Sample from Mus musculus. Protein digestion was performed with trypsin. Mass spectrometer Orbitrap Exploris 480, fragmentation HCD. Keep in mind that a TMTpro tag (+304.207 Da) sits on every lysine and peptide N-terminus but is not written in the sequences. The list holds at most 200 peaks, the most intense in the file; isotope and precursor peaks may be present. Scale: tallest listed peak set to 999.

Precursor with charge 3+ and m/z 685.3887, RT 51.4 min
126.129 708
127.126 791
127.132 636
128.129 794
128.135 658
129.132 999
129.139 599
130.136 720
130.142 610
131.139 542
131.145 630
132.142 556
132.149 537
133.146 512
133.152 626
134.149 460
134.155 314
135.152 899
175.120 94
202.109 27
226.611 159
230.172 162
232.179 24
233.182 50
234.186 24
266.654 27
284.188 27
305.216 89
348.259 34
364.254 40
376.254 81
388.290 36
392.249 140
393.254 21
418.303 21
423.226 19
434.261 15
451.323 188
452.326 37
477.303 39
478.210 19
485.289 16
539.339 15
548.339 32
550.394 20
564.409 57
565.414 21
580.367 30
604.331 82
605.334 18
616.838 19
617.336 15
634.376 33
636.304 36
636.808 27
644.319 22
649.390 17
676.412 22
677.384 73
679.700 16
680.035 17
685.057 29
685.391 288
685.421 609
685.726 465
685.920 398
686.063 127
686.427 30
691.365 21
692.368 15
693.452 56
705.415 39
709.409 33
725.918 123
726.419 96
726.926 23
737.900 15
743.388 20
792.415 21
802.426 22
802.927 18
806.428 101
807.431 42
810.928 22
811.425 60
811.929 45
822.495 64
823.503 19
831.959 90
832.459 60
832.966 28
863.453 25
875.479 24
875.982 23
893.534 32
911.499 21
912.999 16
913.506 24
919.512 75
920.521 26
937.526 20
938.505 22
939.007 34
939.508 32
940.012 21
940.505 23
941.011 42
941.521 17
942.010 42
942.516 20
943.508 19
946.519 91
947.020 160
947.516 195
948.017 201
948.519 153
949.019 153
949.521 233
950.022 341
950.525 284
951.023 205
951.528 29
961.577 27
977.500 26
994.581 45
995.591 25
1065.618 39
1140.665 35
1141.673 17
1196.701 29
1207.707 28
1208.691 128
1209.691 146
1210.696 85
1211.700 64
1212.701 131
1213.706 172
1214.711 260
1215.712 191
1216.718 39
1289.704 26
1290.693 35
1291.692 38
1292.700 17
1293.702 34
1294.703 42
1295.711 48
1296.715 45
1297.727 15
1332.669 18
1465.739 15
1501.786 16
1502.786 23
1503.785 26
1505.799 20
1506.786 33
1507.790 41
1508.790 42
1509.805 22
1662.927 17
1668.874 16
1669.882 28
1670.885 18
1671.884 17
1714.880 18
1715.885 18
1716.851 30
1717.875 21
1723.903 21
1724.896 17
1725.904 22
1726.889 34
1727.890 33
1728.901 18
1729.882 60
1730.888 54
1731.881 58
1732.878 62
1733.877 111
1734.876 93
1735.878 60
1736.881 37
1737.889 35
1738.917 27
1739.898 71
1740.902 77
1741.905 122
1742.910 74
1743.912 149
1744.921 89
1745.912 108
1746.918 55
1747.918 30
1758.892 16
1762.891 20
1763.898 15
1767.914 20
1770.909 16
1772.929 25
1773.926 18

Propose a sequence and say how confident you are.
1) SPDSTANVRIEEK - confident

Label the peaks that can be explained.
126.13 reporter ion, 127.13 reporter ion, 127.13 reporter ion, 128.13 reporter ion, 128.14 reporter ion, 129.13 reporter ion, 129.14 reporter ion, 130.14 reporter ion, 130.14 reporter ion, 131.14 reporter ion, 131.15 reporter ion, 132.14 reporter ion, 132.15 reporter ion, 133.15 reporter ion, 133.15 reporter ion, 134.15 reporter ion, 134.16 reporter ion, 135.15 reporter ion, 305.22 tag ion, 364.25 a1, 392.25 b1, 393.25 b1 isotope, 451.32 y1, 452.33 y1 isotope, 539.34 y6++, 580.37 y2, 604.33 b3, 605.33 b3 isotope, 616.84 b9++, 617.34 b9++ isotope, 685.39 precursor+++, 685.73 precursor+++ isotope, 686.06 precursor+++ 2nd isotope, 691.37 b4, 692.37 b4 isotope, 709.41 y3, 725.92 y10++, 726.42 y10++ isotope, 726.93 y10++ 2nd isotope, 737.90 b11++, 792.42 b5, 802.43 b12++, 802.93 b12++ isotope, 822.50 y4, 823.50 y4 isotope, 831.96 y12++, 832.46 y12++ isotope, 832.97 y12++ 2nd isotope, 863.45 b6, 961.58 y5-NH3, 977.50 b7, 1662.93 y12
Probably co-isolated: ATAEELK/2 at m/z 685.42, with 477.30 b2, 548.34 b3, 564.41 y2, 677.38 b4, 693.45 y3, 806.43 b5, 893.53 y5, 919.51 b6, 994.58 y6